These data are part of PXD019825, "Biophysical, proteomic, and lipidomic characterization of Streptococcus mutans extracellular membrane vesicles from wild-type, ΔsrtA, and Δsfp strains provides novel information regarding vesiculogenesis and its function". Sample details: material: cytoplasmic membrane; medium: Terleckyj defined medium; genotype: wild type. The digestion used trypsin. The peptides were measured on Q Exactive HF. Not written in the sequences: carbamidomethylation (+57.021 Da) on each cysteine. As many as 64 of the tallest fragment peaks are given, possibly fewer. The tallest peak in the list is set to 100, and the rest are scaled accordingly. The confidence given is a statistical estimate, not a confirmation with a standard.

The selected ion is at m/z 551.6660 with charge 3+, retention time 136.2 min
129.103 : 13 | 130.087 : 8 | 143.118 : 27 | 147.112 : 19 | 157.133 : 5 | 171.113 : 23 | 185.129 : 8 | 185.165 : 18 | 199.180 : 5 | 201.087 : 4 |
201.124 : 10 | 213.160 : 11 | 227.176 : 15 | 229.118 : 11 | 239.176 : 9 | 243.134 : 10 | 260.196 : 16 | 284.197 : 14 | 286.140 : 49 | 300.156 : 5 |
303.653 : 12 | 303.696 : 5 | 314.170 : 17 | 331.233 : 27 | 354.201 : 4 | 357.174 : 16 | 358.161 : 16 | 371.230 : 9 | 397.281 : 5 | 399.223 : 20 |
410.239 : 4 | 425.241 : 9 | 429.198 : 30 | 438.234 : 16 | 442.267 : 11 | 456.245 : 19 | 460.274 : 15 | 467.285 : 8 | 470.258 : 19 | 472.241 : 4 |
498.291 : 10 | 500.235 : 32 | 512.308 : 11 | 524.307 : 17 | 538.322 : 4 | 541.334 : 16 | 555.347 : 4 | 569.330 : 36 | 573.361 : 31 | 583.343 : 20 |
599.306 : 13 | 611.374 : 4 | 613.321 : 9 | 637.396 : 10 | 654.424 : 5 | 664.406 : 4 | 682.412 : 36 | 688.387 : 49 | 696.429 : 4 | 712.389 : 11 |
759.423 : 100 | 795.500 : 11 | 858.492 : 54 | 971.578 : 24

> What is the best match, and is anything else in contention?
VALGDLLLVADLEAIK (0.99)

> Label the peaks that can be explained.
129.103: y1-H2O
130.087: y1-NH3
143.118: a2
147.112: y1
157.133: internal-AL-CO
171.113: b2
185.129: internal-AL
185.165: internal-LV-CO
199.180: internal-LL-CO
201.087: internal-EA
201.124: internal-DL-CO
213.160: internal-LV
227.176: internal-LL
229.118: internal-DL
243.134: internal-LE
260.196: y2
284.197: b3
286.140: internal-LGD
300.156: internal-ADL
314.170: internal-LEA
331.233: y3
357.174: internal-ALGD
358.161: internal-DLE
397.281: internal-LLVA
399.223: internal-LGDL
429.198: internal-ADLE
438.234: b5-H2O
442.267: y4-H2O
456.245: b5
460.274: y4
541.334: a6
555.347: y5-H2O
569.330: b6
573.361: y5
664.406: b7-H2O
682.412: b7
688.387: y6
759.423: y7
795.500: b8
858.492: y8
971.578: y9

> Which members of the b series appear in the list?
b2, b3, b5, b6, b7 and b8.

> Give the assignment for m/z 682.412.
The identity of the m/z 682.412 peak is b7: the first 7 residues (VALGDLL), charge 1+.